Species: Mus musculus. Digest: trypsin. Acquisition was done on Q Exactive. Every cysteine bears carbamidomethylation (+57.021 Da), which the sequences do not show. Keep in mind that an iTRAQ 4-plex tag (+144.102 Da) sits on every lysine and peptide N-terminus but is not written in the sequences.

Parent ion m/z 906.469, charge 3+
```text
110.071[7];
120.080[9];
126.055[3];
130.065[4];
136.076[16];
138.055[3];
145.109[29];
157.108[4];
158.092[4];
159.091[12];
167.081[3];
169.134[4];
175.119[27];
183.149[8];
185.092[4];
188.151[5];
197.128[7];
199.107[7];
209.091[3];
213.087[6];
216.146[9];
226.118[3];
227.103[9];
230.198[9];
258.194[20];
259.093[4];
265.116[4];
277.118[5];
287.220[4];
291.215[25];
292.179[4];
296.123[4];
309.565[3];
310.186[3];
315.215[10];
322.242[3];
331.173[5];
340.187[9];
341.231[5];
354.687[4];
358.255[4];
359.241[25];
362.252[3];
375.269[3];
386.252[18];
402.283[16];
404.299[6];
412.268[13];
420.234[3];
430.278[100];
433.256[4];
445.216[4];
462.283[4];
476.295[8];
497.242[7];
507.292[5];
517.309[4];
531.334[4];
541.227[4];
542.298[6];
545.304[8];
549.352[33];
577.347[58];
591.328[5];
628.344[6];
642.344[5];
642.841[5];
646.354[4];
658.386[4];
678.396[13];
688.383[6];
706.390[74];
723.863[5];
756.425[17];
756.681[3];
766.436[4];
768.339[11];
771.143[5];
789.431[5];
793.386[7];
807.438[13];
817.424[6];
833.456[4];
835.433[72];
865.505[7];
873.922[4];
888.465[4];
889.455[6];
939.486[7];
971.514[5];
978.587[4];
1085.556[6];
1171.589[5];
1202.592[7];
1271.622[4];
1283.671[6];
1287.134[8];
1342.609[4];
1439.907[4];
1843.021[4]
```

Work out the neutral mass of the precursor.
The expression (m/z − 1.00728) × 3 evaluates to 2716.385 Da.

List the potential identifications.
AVTELGRPDAEYWNSQPEILER
Chance of being right: 90%
Other contenders: none

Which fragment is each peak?
136.08 [imm. Y], 145.11 [cleaved tag], 157.11 [y1-H2O], 158.09 [y1-NH3], 159.09 [imm. W], 175.12 [y1], 188.15 [a1], 216.15 [b1], 287.22 [a2], 315.22 [b2], 517.31 [a4], 542.30 [b9++], 545.30 [b4], 642.34 [b11++], 642.84 [b11++ M+1], 658.39 [b5], 723.86 [b12++], 756.43 [y6], 873.92 [b14++], 971.51 [y8], 1085.56 [y9], 1271.62 [y10], 1283.67 [b11]